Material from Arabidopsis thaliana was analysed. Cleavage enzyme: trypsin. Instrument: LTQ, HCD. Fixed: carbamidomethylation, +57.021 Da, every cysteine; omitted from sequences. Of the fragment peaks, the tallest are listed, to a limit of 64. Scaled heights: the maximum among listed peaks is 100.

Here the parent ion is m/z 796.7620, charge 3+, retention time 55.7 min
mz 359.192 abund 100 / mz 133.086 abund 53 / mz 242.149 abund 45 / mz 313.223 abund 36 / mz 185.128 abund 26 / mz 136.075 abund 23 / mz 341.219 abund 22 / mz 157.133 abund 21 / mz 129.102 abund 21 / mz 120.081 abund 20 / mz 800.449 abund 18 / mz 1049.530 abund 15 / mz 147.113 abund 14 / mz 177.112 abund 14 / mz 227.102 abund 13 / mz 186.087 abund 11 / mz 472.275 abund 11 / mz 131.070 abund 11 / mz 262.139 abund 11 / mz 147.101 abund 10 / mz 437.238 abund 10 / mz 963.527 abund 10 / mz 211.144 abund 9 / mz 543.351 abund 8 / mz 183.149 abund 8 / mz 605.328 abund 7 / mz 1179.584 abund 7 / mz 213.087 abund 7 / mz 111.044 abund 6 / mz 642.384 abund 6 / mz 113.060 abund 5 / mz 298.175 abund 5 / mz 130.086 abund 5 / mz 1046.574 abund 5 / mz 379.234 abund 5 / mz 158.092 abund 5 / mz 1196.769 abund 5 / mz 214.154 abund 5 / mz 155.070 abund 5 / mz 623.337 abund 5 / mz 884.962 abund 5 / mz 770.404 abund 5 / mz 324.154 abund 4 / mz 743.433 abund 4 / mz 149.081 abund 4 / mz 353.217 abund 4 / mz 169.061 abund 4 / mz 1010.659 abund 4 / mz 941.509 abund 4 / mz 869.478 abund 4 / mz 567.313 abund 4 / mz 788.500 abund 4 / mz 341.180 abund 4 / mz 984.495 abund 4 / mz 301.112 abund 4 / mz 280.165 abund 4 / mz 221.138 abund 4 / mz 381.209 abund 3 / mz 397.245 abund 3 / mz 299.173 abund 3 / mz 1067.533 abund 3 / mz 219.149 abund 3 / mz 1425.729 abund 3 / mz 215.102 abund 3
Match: AIGVPEPLSVFVDTYGTGLIPDK
Certainty: very high, 99%
Mods: none | Share of listed intensity explained: 68% | Bonds covered: 14 of 22 | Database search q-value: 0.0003 | Measured neutral mass: 2387.264 Da | Termini: one end was not made by the enzyme
Fragment annotation: y1+ = 147.11 | y2+ = 262.14 | y3+ = 359.19 | y4+ = 472.28 | y6+ = 642.38 | y7+ = 743.43 | y8+ = 800.45 | y9+ = 963.53 | y11+ = 1179.58 | y13+ = 1425.73 | b2+ = 185.13 | b3+ = 242.15 | b4+ = 341.22 | b6+ = 567.31 | y1-H2O+ = 129.10 | y1-NH3+ = 130.09 | y3-H2O+ = 341.18 | a2+ = 157.13 | a3+ = 214.15 | a4+ = 313.22 | int(PL-CO) = 183.15 | int(PL) = 211.14 | int(PD) = 213.09 | int(VD) = 215.10 | int(PE) = 227.10 | int(PLS-H2O) = 280.17 | int(PLS) = 298.18 | int(PEP) = 324.15 | int(PLSV) = 397.25 | int(PEPL) = 437.24 | int(PEPLSV) = 623.34 | imm. F = 120.08 | imm. Y = 136.08